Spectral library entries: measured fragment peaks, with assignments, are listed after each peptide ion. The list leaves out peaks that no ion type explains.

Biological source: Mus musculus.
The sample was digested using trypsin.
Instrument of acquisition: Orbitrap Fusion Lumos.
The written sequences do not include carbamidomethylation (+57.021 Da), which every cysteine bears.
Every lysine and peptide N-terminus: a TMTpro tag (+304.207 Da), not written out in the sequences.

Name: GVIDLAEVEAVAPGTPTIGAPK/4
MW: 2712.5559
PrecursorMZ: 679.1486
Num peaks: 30
102.056 11 imm E
155.083 5 internal PG
171.114 6 internal AV
181.098 9 internal TP-H2O
199.109 7 internal TP
201.089 20 internal AE
201.125 6 internal ID-CO
229.120 13 internal ID
238.119 5 internal PGT-H2O
256.131 15 internal PGT
274.691 33 y2++
300.156 10 internal DLA
305.217 7 cleaved tag
369.212 5 internal PTIG
437.275 34 y6-NH3++
440.255 4 internal PTIGA
451.321 41 y1+
461.306 15 b2+
494.309 4 y7++
548.375 100 y2+
574.391 9 b3+
619.416 6 y3+
676.435 28 y4+
689.418 91 b4+
802.503 35 b5+
873.544 30 b6+
974.590 4 a7+
1002.580 39 b7+
1101.660 6 b8+
1230.687 5 b9+
Conf.: 0.99

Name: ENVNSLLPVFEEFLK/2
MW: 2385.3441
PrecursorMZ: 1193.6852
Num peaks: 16
434.258 38 b1+
451.320 80 y1+
548.300 36 b2+
564.406 35 y2+
602.279 24 internal PVFEE
619.379 23 a3+
647.362 35 b3+
711.473 34 y3+
761.407 35 b4+
830.443 25 b5-H2O+
848.445 100 b5+
933.535 37 a6+
943.513 31 b6-H2O+
961.534 80 b6+
1074.617 64 b7+
1312.754 54 y8+
Conf.: 0.99

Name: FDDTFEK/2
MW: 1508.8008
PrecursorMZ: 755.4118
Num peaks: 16
120.082 19 imm F
305.216 71 cleaved tag
424.288 29 a1+
451.323 100 y1+
452.285 16 b1+
567.312 54 b2+
580.364 39 y2+
682.342 87 b3+
727.444 23 y3+
783.381 46 b4+
828.480 31 y4+
902.461 29 a5+
930.454 30 b5+
943.511 30 y5+
1058.544 14 y6+
1059.502 36 b6+
Conf.: 0.99